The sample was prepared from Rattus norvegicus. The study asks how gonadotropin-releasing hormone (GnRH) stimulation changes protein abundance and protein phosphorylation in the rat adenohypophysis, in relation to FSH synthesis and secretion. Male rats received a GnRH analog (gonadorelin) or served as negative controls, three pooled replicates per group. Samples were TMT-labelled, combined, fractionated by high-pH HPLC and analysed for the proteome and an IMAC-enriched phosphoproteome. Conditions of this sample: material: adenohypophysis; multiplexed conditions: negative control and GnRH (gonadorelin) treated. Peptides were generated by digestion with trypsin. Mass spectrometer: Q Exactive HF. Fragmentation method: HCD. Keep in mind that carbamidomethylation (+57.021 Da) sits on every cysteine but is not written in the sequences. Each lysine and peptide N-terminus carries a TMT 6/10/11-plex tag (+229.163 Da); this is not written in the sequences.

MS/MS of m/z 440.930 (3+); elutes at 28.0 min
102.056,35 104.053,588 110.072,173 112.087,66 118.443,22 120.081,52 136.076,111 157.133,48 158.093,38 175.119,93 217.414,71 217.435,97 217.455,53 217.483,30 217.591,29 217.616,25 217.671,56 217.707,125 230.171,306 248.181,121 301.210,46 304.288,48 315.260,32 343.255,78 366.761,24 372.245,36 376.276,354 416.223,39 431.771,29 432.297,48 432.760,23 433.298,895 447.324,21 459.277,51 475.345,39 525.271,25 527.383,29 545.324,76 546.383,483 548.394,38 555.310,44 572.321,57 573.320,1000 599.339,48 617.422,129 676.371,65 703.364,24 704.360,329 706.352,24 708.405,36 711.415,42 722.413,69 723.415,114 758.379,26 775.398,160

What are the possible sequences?
AASNMALGK
P(correct): 99%

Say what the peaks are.
- y1, 376.28
- y2, 433.30
- y3, 546.38
- y4, 617.42
- b1, 301.21
- b2, 372.25
- b3, 459.28
- b4, 573.32
- b5, 704.36
- b6, 775.40
- b4-H2O, 555.31
- b6-NH3, 758.38
- a4, 545.32
- imm(M), 104.05
- whole tag, 230.17

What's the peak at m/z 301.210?
m/z 301.210: b1, the first residue (A), charge 1+.

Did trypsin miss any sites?
None were missed.

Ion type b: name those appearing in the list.
b1, b2, b3, b4, b5 and b6.

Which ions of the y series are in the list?
y1, y2, y3 and y4.